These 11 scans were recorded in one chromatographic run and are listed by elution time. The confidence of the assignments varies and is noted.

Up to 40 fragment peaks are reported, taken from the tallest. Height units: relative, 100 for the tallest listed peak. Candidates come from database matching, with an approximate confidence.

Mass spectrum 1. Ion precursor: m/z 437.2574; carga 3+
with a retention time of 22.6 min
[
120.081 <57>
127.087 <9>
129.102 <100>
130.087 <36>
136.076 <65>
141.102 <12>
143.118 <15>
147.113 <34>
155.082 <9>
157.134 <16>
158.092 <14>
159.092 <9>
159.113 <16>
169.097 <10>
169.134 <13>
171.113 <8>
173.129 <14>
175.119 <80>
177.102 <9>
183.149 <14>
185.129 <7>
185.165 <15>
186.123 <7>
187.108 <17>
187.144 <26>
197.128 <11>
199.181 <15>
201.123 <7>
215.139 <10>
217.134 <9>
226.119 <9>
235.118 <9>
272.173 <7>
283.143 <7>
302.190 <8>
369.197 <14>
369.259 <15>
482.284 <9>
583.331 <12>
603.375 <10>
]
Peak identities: no ion series assigned
Ranked matches: not identified

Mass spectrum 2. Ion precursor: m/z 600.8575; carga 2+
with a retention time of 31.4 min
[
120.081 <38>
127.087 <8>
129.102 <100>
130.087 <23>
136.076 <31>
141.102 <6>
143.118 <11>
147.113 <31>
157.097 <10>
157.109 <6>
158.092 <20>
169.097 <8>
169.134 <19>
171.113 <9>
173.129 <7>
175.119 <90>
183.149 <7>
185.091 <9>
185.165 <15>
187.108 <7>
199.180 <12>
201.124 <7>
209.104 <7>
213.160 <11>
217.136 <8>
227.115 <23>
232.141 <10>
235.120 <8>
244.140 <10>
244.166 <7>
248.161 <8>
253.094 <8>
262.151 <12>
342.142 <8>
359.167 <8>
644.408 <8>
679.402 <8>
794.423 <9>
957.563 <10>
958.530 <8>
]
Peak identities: 175.119 -> y1 +R; 644.408 -> y6; 957.563 -> y9 +DVV; 244.140 -> b2 +SR; 359.167 -> b3 +D; 157.109 -> y1-H2O; 158.092 -> y1-NH3; 227.115 -> b2-NH3; 342.142 -> b3-NH3
Ranked matches:
1. SRDVVVLSAVR: 40%
2. something unlisted: 60%

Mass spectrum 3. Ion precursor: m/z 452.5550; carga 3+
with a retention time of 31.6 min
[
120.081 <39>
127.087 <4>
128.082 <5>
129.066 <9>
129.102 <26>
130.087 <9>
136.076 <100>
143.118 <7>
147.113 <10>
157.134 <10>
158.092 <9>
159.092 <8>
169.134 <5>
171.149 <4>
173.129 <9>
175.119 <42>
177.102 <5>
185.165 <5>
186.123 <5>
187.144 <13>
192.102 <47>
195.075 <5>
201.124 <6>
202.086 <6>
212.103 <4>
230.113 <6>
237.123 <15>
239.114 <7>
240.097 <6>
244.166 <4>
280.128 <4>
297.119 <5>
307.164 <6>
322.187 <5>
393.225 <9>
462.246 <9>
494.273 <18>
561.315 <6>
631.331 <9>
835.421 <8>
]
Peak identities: 175.119 -> y1 +R; 322.187 -> y2 +F; 393.225 -> y3 +A; 494.273 -> y4 +T; 631.331 -> y5 +H; 835.421 -> y7 +GF; 158.092 -> y1-NH3; 307.164 -> y5-H2O^2+; 237.123 -> a2; 212.103 -> TQ-H2O internal; 230.113 -> TQ internal; 239.114 -> HT internal; 120.081 -> Imm-F; 136.076 -> Imm-Y
Ranked matches:
1. YTQQGFHTAFR: 75%
2. something unlisted: 25%

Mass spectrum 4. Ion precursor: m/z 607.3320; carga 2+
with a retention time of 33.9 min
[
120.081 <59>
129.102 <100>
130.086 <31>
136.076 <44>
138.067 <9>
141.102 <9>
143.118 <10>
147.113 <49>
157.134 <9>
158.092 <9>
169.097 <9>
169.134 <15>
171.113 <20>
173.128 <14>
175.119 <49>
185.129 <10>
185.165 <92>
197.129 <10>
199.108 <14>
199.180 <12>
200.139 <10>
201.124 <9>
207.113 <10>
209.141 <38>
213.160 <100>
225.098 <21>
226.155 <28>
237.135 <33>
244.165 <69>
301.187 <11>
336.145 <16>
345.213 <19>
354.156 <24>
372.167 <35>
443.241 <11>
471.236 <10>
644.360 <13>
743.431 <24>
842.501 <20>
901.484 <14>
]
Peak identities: 147.113 -> y1 +K; 244.165 -> y2 +P; 345.213 -> y3 +T; 644.360 -> y6 +ALD; 743.431 -> y7 +V; 842.501 -> y8 +V; 372.167 -> b3 +FSH; 471.236 -> b4 +V; 129.102 -> y1-H2O; 130.086 -> y1-NH3; 226.155 -> y2-H2O; 354.156 -> b3-H2O; 207.113 -> a2; 443.241 -> a4; 120.081 -> Imm-F
Ranked matches:
1. FSHVVALDTPK: 75%
2. something unlisted: 25%

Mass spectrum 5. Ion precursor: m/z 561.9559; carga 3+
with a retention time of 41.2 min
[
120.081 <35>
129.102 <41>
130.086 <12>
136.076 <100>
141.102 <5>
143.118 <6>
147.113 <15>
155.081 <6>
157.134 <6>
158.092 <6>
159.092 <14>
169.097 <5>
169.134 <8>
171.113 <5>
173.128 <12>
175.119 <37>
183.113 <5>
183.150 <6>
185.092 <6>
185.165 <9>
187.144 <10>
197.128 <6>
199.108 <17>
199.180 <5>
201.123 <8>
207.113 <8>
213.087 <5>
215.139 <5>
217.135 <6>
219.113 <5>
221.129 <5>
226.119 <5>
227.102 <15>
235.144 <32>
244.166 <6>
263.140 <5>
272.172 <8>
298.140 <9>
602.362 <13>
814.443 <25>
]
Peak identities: 175.119 -> y1 +R; 602.362 -> y5; 814.443 -> y7 +PD; 263.140 -> b2 +VY; 158.092 -> y1-NH3; 235.144 -> a2; 173.128 -> SI-CO internal; 183.113 -> SI-H2O internal; 185.092 -> PD-CO internal; 199.108 -> PE-CO internal; 201.123 -> SI internal; 213.087 -> PD internal; 227.102 -> PE internal; 298.140 -> PEA internal; 136.076 -> Imm-Y
Ranked matches:
1. VYPEAATHPDNSIIR picked at isotope +1: 70%
2. something unlisted: 30%

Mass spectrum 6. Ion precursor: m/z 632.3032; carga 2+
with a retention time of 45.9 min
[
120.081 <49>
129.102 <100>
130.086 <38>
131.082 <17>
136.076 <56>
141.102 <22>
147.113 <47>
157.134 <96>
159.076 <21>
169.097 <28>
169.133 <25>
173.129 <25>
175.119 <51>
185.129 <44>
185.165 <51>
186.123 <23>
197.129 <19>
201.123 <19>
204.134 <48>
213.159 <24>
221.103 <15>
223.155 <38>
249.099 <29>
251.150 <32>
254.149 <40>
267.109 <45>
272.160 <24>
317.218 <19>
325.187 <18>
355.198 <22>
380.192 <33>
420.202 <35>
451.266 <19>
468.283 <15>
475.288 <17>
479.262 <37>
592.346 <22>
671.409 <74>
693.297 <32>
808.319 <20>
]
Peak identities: 175.119 -> y1 +R; 420.202 -> y4 +MGG; 693.297 -> y7 +GTD; 808.319 -> y8 +N[+0.9840]; 185.129 -> b2 +AI; 272.160 -> b3 +S; 254.149 -> b3-H2O; 325.187 -> b4-H2O; 157.134 -> a2
Ranked matches:
1. AISALN[+0.9840]GTDMGGR: 99%

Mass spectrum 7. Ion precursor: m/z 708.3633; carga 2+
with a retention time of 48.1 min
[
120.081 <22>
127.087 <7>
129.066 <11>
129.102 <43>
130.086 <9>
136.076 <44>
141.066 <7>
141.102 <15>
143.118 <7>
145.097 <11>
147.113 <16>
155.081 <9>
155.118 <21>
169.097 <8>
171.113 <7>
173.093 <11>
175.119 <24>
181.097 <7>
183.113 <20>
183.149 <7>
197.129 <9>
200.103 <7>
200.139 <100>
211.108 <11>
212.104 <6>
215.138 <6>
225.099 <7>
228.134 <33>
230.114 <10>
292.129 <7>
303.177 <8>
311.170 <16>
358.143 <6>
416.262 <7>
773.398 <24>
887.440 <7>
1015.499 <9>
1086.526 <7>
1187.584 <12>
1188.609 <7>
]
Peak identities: 175.119 -> y1 +R; 303.177 -> y2 +Q; 416.262 -> y3 +I; 773.398 -> y6 +PME; 887.440 -> y7 +N; 1015.499 -> y9 +GA; 1187.584 -> y11 +TA; 228.134 -> b2 +NI; 211.108 -> b2-NH3; 311.170 -> b3-H2O; 200.139 -> a2; 129.066 -> AG internal; 145.097 -> TA-CO internal; 155.081 -> TA-H2O internal; 173.093 -> TA internal; 197.129 -> IT-H2O internal; 200.103 -> AGA internal; 212.104 -> NP internal; 215.138 -> IT internal; 230.114 -> TAG internal; 358.143 -> PME internal
Ranked matches:
1. NITAGANPMEIQR picked at isotope +1: 99%

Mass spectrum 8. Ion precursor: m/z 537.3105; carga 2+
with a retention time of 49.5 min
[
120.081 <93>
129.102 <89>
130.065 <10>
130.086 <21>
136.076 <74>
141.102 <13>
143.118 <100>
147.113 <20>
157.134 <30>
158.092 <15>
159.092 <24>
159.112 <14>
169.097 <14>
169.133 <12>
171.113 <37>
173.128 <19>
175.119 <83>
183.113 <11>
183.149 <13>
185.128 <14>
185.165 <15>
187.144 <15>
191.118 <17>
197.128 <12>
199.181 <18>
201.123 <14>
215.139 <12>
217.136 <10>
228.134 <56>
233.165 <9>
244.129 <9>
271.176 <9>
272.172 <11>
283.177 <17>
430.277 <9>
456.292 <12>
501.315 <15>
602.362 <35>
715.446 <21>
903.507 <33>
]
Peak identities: 175.119 -> y1 +R; 430.277 -> y4 +AAI; 501.315 -> y5 +A; 602.362 -> y6 +T; 715.446 -> y7 +L; 903.507 -> y9 +GM; 171.113 -> b2 +AV; 228.134 -> b3 +G; 158.092 -> y1-NH3; 271.176 -> y2-NH3; 143.118 -> a2; 244.129 -> TAA internal
Ranked matches:
1. AVGMLTAAAIR: 75%
2. something unlisted: 25%

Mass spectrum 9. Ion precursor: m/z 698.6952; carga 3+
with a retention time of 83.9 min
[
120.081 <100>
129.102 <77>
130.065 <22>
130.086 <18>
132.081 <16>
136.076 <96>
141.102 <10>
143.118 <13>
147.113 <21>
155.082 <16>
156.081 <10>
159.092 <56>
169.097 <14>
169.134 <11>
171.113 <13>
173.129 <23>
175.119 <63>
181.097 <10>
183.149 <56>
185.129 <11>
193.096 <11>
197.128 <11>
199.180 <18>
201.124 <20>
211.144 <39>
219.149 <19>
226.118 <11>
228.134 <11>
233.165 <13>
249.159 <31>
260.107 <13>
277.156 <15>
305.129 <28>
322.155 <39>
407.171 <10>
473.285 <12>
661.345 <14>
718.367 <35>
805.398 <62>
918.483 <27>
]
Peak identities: 175.119 -> y1 +R; 473.285 -> y4 +NAL; 661.345 -> y6 +GM; 718.367 -> y7 +G; 805.398 -> y8 +S; 918.483 -> y9 +I; 407.171 -> b3 +WYG; 322.155 -> a2; 136.076 -> Imm-Y; 159.092 -> Imm-W
Ranked matches:
1. WYGMKPTTPIISGGMNALR picked at isotope +1: 90%

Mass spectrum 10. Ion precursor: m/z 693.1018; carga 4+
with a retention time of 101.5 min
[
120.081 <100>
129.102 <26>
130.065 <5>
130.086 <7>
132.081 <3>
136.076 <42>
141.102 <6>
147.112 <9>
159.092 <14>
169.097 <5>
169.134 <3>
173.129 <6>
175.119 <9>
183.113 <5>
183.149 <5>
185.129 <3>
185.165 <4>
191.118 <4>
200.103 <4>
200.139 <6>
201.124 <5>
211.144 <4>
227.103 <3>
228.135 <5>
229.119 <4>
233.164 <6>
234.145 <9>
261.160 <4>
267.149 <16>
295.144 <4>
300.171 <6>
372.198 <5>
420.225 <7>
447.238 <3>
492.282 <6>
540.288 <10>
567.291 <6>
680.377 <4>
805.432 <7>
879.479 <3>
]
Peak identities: 147.112 -> y1 +K; 234.145 -> y2 +S; 420.225 -> y3 +W; 567.291 -> y4 +F; 680.377 -> y5 +L; 879.479 -> y7 +AQ; 372.198 -> b3 +TNR; 540.288 -> b5 +PA; 805.432 -> b8 +PPA; 129.102 -> y1-H2O; 130.086 -> y1-NH3; 141.102 -> PA-CO internal; 169.097 -> PA internal; 200.103 -> AQ internal; 227.103 -> PE internal; 233.164 -> LF-CO internal; 261.160 -> LF internal; 447.238 -> LFW internal; 120.081 -> Imm-F; 136.076 -> Imm-Y; 159.092 -> Imm-W
Ranked matches:
1. TNRPAPPAPEKEGYAYFAQLFWSK picked at isotope +1: 90%

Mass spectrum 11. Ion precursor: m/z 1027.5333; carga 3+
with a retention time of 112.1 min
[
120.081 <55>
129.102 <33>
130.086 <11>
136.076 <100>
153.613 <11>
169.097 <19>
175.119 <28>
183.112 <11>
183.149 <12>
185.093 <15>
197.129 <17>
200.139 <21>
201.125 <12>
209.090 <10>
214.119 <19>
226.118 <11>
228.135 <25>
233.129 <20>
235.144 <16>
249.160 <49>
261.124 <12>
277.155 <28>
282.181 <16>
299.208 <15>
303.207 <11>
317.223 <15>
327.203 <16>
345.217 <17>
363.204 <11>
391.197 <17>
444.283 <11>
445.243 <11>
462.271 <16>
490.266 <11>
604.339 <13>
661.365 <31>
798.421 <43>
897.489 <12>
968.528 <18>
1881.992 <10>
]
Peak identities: 175.119 -> y1 +R; 604.339 -> y6; 661.365 -> y7 +G; 798.421 -> y8 +H; 897.489 -> y9 +V; 968.528 -> y10 +A; 277.155 -> b2 +IY; 490.266 -> b5 +VGG; 391.197 -> y8-NH3^2+; 249.160 -> a2; 462.271 -> a5; 183.112 -> LS-H2O internal; 201.125 -> LS internal; 214.119 -> VGG internal; 228.135 -> GGL internal; 233.129 -> PY-CO internal; 261.124 -> PY internal; 327.203 -> VGGL internal; 120.081 -> Imm-F; 136.076 -> Imm-Y
Ranked matches:
1. IYVGGLPYSTTEQQLSDLFAVHGAVTSAR: 90%

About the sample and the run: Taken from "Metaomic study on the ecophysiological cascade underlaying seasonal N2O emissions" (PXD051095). Recorded for this sample: organism: wastewater treatment plant microbial community; extract: total protein, tryptic peptides. The digest was prepared with trypsin. The mass spectrometer used was Q Exactive Plus, with HCD as the fragmentation method.